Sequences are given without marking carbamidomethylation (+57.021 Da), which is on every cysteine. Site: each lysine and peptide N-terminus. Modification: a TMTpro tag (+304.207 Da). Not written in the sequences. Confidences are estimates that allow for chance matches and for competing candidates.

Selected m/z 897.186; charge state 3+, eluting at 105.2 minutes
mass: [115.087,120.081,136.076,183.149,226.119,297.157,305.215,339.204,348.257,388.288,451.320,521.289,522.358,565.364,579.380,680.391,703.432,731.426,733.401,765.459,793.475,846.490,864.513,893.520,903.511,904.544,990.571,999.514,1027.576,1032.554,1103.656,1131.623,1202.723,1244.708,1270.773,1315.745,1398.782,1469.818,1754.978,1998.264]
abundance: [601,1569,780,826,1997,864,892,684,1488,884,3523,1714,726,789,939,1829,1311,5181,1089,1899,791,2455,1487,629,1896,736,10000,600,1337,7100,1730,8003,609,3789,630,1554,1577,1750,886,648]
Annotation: 451.320 = y1 +K | 579.380 = y2 +Q | 765.459 = y3 +W | 893.520 = y4 +Q | 990.571 = y5 +P | 1103.656 = y6 +I | 1202.723 = y7 +V | 733.401 = b4 | 846.490 = b5 +L | 903.511 = b6 +G | 1032.554 = b7 +E | 1131.623 = b8 +V | 1244.708 = b9 +L | 1315.745 = b10 +A | 1027.576 = y16-18^2 | 1398.782 = b11-18 | 1469.818 = b12-18 | 226.119 = int PQ | 339.204 = int IPQ | 305.215 = whole tag
ID: EIADLGEVLATAVIPQWQK
Confidence: 0.99
Alternatives: none
Chemical formula: C111[13C]14H203N25[15N]4O35
Monoisotopic mass: 2688.5347 Da
Share of listed intensity explained: 69%
Protein: Alanine--tRNA ligase, cytoplasmic (Aars1, P50475)
Protein positions: 794-812
Organism: Rattus norvegicus
Neutral mass: 2688.536 Da
Residues whose order the peaks leave open: E1-D4, T11-A12

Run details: The biological material was derived from Rattus norvegicus. Recorded for this sample: material: hippocampus; time: aged (70 weeks old at start); tmt mix: ethanol gavage and water gavage rats; fraction: 15. Protease used: trypsin. Instrument used: Q Exactive HF.